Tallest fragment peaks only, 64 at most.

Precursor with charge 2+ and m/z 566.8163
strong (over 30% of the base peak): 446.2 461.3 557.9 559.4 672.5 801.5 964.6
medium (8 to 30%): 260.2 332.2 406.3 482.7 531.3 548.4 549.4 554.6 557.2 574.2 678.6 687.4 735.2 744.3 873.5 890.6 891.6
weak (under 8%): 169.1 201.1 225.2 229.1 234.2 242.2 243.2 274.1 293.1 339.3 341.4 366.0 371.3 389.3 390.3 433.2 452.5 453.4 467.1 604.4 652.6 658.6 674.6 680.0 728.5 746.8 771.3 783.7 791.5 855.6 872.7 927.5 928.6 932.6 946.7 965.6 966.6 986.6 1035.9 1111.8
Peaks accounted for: b2 at 169.1; y2-H2O at 242.2; y2 at 260.2; b3 at 332.2; y3-H2O at 371.3; y3 at 389.3; y3 isotope at 390.3; a4 at 433.2; y4 at 446.2; b4 at 461.3; y8^2+ at 482.7; precursor-H2O^2+ at 557.9; y5 at 559.4; b5 at 574.2; y6 at 672.5; b6 at 687.4; b7 at 744.3; y7 at 801.5; b8 at 873.5; y8-H2O at 946.7; y8 at 964.6; y8 isotope at 965.6; b9 at 986.6
Call: [+26.0157]-AAYELIGELK (probable)
Mods: an acetaldehyde adduct on the N-terminus
Backbone bonds with an ion: 8 of 9
Organism: Staphylococcus aureus
Measured neutral mass: 1131.618 Da
Order not fixed by the main ion series: A1-A2

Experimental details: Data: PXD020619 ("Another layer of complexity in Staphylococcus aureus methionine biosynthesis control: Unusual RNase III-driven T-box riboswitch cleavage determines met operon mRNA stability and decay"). Sample species: Staphylococcus aureus subsp. aureus str. Newman. Conditions of this sample: strain: Newman; material: cells; medium: chemically defined medium without methionine; treatment: methionine addition after methionine deprivation; dose: 10 mM methionine. Proteolysis was carried out with trypsin. Fragments were measured at unit resolution, so match them within 0.5 m/z.